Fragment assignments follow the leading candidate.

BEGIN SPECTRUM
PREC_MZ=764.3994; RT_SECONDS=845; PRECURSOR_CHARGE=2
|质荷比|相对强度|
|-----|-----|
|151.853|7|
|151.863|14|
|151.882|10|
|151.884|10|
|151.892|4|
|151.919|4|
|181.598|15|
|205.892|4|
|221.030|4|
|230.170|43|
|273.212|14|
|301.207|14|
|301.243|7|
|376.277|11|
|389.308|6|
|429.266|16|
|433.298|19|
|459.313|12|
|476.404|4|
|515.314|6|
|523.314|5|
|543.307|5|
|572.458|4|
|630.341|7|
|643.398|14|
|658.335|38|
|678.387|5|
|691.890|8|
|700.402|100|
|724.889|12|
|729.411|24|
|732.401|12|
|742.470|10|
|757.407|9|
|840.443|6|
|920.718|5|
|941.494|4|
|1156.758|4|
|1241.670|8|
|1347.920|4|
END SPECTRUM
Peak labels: 230.170 = whole tag, 273.212 = a1, 301.207 = b1, 376.277 = y1, 429.266 = b2, 459.313 = y2-CH4SO, 515.314 = a3, 523.314 = y2, 543.307 = b3, 630.341 = a4, 658.335 = b4, 729.411 = a5, 732.401 = precursor-CH4SO²⁺, 757.407 = b5, 840.443 = b6-CH4SO, 941.494 = b7-CH4SO
Suggested sequence: (tmt)-AQNDVM(ox)TM(ox)K(tmt)
Confidence: very high, 99%
Mods: a TMT 6/10/11-plex tag on the N-terminus, oxidation on M6, oxidation on M8 and a TMT 6/10/11-plex tag on K9
Calculated mass: 1526.7838 Da
Error: +0.3 ppm
Cleavages seen: 7 of 8
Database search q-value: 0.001
Protein match: B-cell receptor-associated protein (Bcap29, Q5XIU4)
Residues the ladder does not order: M6-T7

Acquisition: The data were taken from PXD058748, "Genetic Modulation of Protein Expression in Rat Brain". The sample is from Rattus norvegicus. Recorded for this sample: material: whole brain. Proteins were subjected to digestion with trypsin. How were the spectra acquired? On Orbitrap Fusion, using HCD.